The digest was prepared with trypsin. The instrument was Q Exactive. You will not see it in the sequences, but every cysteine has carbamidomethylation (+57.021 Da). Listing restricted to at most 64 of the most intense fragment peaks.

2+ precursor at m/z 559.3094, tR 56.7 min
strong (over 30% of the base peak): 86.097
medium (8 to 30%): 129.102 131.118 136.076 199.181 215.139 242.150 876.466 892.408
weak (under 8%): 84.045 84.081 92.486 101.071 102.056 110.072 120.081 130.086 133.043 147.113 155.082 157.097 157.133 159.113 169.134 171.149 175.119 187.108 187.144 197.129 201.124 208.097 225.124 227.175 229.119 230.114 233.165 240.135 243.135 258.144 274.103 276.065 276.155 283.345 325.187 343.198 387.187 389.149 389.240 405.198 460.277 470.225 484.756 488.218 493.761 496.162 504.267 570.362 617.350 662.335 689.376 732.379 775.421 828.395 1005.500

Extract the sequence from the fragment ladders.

Charge 2+ and m/z 559.3094 put the neutral mass of the precursor at 1116.604 Da.

The y ladder begins at 19.018 (water plus a proton) and is read from the C-terminus:
y1 147.113: +128.095 = K
y2 276.155: +129.042 = E
y3 389.240: +113.085 = L/I
y4 460.277: +71.037 = A
y6 662.335: +202.058 = a gap that fits A + M, or D + S (order open)
y7 775.421: +113.086 = L/I
y8 876.466: +101.045 = T
Whole peptide (MH+) minus the last y ion: 241.15 = a gap that fits L/I + Q (order open)

b series read N-terminus first; origin at a proton (1.007):
b2 242.150: +241.143 = a gap that fits L/I + Q (order open)
b3 343.198: +101.048 = T

Putting the steps together: (241.143 Da)TL(202.058 Da)ALEK. This is not a full sequence. L stands for leucine or isoleucine, which have the same mass.

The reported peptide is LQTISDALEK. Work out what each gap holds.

- LQ: calculated 241.143, observed 241.143
- SD: calculated 202.059, observed 202.058
Its calculated mass is 1116.603 Da, and the precursor gives 1116.604.

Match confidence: 0.99
Ions assigned:
m/z 147.113: y1
m/z 276.155: y2
m/z 389.240: y3
m/z 460.277: y4
m/z 662.335: y6
m/z 775.421: y7
m/z 876.466: y8
m/z 242.150: b2
m/z 343.198: b3
m/z 129.102: y1-H2O
m/z 130.086: y1-NH3
m/z 258.144: y2-H2O
m/z 493.761: y9-H2O^2+
m/z 225.124: b2-NH3
m/z 325.187: b3-H2O
m/z 187.144: int(TI-CO)
m/z 197.129: int(TI-H2O)
m/z 201.124: int(IS)
m/z 215.139: int(TI)
m/z 230.114: int(QT)
m/z 243.135: int(LE)
m/z 274.103: int(SDA)
m/z 387.187: int(ISDA)
m/z 84.045: Imm-E-H2O
m/z 84.081: Imm-K-NH3
m/z 86.097: Imm-L/I
m/z 101.071: Imm-Q
m/z 102.056: Imm-E